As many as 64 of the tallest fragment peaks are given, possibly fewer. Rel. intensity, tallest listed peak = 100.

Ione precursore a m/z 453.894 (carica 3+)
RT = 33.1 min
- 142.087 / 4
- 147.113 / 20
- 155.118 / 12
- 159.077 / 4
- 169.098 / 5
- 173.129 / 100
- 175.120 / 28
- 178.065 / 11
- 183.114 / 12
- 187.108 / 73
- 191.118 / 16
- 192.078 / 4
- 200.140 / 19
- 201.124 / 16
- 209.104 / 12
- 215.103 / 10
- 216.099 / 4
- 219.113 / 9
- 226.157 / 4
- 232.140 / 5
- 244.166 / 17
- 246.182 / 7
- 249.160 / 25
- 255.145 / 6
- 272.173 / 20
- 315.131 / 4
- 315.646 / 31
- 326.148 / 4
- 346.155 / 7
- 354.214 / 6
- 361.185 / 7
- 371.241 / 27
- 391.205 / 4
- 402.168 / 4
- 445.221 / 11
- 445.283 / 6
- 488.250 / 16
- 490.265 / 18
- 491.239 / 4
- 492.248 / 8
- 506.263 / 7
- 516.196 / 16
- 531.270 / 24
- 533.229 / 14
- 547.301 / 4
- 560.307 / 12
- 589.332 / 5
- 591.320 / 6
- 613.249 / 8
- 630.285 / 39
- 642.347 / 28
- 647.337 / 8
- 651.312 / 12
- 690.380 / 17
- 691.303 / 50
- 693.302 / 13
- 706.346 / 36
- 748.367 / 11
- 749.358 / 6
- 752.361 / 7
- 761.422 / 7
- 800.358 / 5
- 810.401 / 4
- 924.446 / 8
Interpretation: NLAHNYSDAQVK
Reliability: highly likely, 90%
Formula: C58H90N18O20
Backbone bonds with an ion: 7 of 11
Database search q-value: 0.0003
Precursor neutral mass: 1358.660 Da
Explained peaks:
* 147.113 = y1+
* 200.140 = a2+
* 246.182 = y2+
* 445.283 = y4+
* 560.307 = y5+
* 647.337 = y6+
* 810.401 = y7+
* 924.446 = y8+
Likely interfering peptide: TVDVTM[Oxidation]PK, 2+, precursor 453.74. Ions: b2+ 201.124, y2+ 244.166, y3+ 391.205, y4+ 492.248, y5+ 591.320, y6+ 706.346

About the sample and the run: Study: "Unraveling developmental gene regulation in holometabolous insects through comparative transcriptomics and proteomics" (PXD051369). Source organism: Bombyx mori. Sample details: material: whole animal; time: pupa, day 3 post-pupation; stage: pupa. The protease here was trypsin. Setup: Orbitrap Exploris 480, HCD.